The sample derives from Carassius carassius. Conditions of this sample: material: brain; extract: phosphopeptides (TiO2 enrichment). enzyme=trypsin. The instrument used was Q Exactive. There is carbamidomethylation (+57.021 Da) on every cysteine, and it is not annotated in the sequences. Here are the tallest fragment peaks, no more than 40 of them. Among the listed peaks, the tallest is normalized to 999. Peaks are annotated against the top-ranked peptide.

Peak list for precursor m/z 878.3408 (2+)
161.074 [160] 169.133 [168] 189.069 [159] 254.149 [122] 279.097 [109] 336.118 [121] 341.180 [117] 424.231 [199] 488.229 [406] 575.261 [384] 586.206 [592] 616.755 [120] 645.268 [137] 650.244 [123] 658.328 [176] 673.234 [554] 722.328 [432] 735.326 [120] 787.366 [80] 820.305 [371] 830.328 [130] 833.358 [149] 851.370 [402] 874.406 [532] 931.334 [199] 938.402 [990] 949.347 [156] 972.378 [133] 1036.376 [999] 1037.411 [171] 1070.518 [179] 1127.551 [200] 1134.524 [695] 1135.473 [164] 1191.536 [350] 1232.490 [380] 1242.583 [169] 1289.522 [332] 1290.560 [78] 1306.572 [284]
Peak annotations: {"y4": 586.206, "y5": 673.234, "y6": 820.305, "y7": 949.347, "y8": 1036.376, "y10": 1232.490, "y10²⁺": 616.755, "y11": 1289.522, "y11²⁺": 645.268, "b2": 189.069, "y4-H3PO4": 488.229, "y5-H3PO4": 575.261, "y6-H3PO4": 722.328, "y7-H3PO4": 851.370, "y7-H2O": 931.334, "y8-H3PO4": 938.402, "y8-CH4SO": 972.378, "y10-H3PO4": 1134.524, "y11-H3PO4": 1191.536, "y12-H3PO4": 1306.572, "y13-H3PO4²⁺": 735.326, "a2": 161.074, "internal GPV": 254.149, "internal YD": 279.097, "internal YDG": 336.118, "internal GPVS": 341.180}
Best hit: GMYDGPVSEFSPM[Oxidation]S[Phospho]R (0.99)
Formula: C71H107N18O28PS2; Calculated monoisotopic mass: 1754.6681 Da; Share of listed intensity explained: 78%; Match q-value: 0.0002; Neutral mass: 1754.667 Da